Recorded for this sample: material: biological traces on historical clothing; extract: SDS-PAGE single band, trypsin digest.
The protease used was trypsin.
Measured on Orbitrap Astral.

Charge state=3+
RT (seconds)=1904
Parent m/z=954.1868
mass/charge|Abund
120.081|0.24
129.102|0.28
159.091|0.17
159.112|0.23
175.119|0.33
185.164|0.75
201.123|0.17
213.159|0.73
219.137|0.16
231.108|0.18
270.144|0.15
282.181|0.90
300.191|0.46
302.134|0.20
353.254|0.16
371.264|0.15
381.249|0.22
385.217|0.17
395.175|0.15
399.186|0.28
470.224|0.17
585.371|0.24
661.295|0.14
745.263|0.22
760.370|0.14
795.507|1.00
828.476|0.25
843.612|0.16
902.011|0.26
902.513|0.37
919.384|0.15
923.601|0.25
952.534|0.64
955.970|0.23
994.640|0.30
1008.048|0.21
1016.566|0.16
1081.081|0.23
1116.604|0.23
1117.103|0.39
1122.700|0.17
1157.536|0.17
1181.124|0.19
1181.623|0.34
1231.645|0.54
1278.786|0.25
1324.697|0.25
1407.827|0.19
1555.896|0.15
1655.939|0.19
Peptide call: VLSVTEAEQTFTFEGVQAKPLPSLLR
Match probability: 99%
Not ruled out: nothing close
Calculated monoisotopic mass: 2859.5382 Da | Explained intensity: 75% | Backbone bonds with an ion: 18 of 25 | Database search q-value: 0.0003 | Measured neutral mass: 2859.539 Da
Assignments: y1 = 175.12, y5 = 585.37, y7 = 795.51, y8 = 923.60, y9 = 994.64, y10 = 1122.70, y12 = 1278.79, y13 = 1407.83, y15 = 1655.94, y15++ = 828.48, y16++ = 902.01, y17++ = 952.53, y18++ = 1016.57, y19++ = 1081.08, y20++ = 1116.60, y21++ = 1181.12, y22++ = 1231.65, y24++ = 1324.70, b2 = 213.16, b3 = 300.19, y18-NH3++ = 1008.05, b3-H2O = 282.18, b4-H2O = 381.25, a2 = 185.16, int. LS = 201.12, int. TEA = 302.13, imm(F) = 120.08, y16++ isotope = 902.51, y20++ isotope = 1117.10, y21++ isotope = 1181.62